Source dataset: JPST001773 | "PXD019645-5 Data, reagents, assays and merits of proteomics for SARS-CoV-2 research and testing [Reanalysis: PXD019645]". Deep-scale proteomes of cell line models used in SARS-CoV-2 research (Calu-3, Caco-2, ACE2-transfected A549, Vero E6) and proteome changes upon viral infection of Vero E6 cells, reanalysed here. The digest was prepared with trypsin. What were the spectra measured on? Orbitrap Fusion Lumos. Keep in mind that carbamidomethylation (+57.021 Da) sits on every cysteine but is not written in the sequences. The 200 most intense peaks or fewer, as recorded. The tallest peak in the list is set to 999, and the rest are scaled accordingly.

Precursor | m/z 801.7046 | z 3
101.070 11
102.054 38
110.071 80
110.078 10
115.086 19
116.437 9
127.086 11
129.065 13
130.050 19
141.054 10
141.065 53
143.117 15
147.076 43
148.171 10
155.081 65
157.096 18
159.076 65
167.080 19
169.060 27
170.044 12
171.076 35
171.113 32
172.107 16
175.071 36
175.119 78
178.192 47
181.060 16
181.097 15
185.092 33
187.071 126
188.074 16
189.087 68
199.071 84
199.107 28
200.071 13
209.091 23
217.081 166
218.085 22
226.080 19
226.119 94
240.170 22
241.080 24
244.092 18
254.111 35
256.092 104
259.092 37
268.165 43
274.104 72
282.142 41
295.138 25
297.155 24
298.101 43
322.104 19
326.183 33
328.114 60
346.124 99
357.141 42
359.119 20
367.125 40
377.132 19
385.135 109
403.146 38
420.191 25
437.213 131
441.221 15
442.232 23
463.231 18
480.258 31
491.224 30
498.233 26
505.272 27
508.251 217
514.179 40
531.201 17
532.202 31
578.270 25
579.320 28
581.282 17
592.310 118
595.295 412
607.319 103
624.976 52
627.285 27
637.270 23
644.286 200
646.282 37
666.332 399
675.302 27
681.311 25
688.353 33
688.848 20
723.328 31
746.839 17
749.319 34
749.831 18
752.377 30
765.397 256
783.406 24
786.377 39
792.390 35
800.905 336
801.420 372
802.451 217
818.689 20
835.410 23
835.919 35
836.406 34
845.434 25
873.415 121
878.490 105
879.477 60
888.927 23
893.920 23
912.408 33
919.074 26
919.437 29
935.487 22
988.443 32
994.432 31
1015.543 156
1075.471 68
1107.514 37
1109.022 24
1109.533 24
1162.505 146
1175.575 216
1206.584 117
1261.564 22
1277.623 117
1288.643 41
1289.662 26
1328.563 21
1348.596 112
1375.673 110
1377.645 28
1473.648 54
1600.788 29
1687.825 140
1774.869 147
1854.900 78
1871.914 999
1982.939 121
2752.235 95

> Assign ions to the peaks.
immonium Q = 101.070 | immonium E = 102.054 | immonium H = 110.071 | internal PG-CO = 127.086 | internal VA-CO = 143.117 | internal SS-CO = 147.076 | internal PG = 155.081 | internal PS-CO = 157.096 | a2 = 159.076 | internal PS-H2O = 167.080 | b2-H2O = 169.060 | internal VA = 171.113 | internal SS = 175.071 | y1 = 175.119 | internal PS = 185.092 | b2 = 187.071 | b2 M+1 = 188.074 | internal ES-CO = 189.087 | internal ES-H2O = 199.071 | internal ES = 217.081 | internal ES M+1 = 218.085 | internal PQ = 226.119 | internal EE-H2O = 241.080 | b3-H2O = 256.092 | internal EE = 259.092 | internal VAP = 268.165 | b3 = 274.104 | internal ESE-H2O = 328.114 | internal ESE = 346.124 | b4-H2O = 385.135 | b4 = 403.146 | y3 = 441.221 | b5-H2O = 514.179 | y5-NH3 = 578.270 | y5 = 595.295 | y6 = 666.332 | y12 2+ = 688.353 | internal PQSLCH = 723.328 | y13 2+ = 752.377 | y7 = 765.397 | y14-NH3 2+ = 792.390 | y15-H2O 2+ = 835.410 | y15-NH3 2+ = 835.919 | y8 = 878.490 | y9 = 1015.543 | y20 2+ = 1109.022 | y20 2+ M+1 = 1109.533 | y10 = 1175.575 | y11 = 1288.643 | y12 = 1375.673 | y14 = 1600.788 | y15 = 1687.825 | y16 = 1774.869 | y17-NH3 = 1854.900 | y17 = 1871.914 | y18-H2O = 1982.939

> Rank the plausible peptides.
GESEEPSSPQSLCHLVAPGHER
Match confidence: firm